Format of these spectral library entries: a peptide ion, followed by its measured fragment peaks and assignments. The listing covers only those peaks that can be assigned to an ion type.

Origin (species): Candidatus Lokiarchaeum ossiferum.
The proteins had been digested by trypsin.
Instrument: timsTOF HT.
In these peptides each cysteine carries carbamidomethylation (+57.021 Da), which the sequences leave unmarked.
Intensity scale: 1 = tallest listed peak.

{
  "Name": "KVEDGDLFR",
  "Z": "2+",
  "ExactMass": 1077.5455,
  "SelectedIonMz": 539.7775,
  "Mz": [435.271, 472.238, 531.270, 607.320, 644.286, 722.348, 833.378, 851.387, 950.456],
  "rel_int": [0.24, 0.07, 0.28, 0.40, 0.15, 0.34, 0.07, 1.00, 0.82],
  "annotation": ["y3", "b4", "p-NH3++", "y5", "b6", "y6", "y7-H2O", "y7", "y8"]
}
Confidence in the match: almost certain

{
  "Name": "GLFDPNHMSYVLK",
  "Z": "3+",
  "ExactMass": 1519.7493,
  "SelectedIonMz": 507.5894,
  "Mz": [522.322, 536.270, 536.769, 544.781, 602.294, 609.361, 667.317, 675.828, 740.403, 877.450, 991.499, 1088.562],
  "rel_int": [0.11, 0.07, 0.09, 1.00, 0.07, 0.16, 0.13, 0.38, 0.25, 0.06, 0.09, 0.10],
  "annotation": ["y4", "y9-NH3++", "y9-NH3++ iso1", "y9++", "y10++", "y5", "y11-NH3++", "y11++", "y6", "y7", "y8", "y9"]
}
Confidence in the match: almost certain

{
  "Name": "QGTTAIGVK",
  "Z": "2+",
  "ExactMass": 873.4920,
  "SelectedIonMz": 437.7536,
  "Mz": [303.199, 416.285, 428.750, 487.321, 554.294, 588.367, 611.313, 689.417, 746.442],
  "rel_int": [0.65, 0.45, 0.48, 1.00, 0.07, 0.35, 0.39, 0.23, 0.53],
  "annotation": ["y3", "y4", "p-H2O++", "y5", "b6-H2O", "y6", "b7-H2O", "y7", "y8"]
}
Confidence in the match: almost certain